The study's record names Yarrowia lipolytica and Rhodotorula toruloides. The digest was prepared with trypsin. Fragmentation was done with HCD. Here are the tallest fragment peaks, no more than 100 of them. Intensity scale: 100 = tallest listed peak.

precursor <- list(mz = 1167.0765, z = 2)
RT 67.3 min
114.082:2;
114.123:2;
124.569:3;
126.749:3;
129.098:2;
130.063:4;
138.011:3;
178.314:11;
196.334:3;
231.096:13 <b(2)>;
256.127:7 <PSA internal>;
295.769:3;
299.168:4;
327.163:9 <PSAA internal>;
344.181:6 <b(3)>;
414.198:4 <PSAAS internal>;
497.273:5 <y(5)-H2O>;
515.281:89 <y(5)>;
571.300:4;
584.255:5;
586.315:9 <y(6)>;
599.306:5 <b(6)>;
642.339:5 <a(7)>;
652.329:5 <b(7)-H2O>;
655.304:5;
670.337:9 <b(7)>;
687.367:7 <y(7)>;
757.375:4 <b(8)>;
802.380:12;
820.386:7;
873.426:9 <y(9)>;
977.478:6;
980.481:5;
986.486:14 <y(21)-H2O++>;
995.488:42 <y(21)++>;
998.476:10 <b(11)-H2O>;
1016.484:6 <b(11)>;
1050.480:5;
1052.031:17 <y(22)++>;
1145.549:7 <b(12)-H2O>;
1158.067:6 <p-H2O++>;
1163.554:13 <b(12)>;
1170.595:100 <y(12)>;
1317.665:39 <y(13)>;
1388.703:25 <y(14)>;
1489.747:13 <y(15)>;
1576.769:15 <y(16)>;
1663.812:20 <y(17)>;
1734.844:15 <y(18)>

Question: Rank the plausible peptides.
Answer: TELPSAASSTAFPSLADTAPPSSK - very strong

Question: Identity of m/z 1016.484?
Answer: m/z 1016.484 represents b(11), namely the first 11 residues (TELPSAASSTA), charge 1+.

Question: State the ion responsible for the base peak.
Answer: The peak at m/z 1170.595 is y(12): the last 12 residues (PSLADTAPPSSK), charge 1+.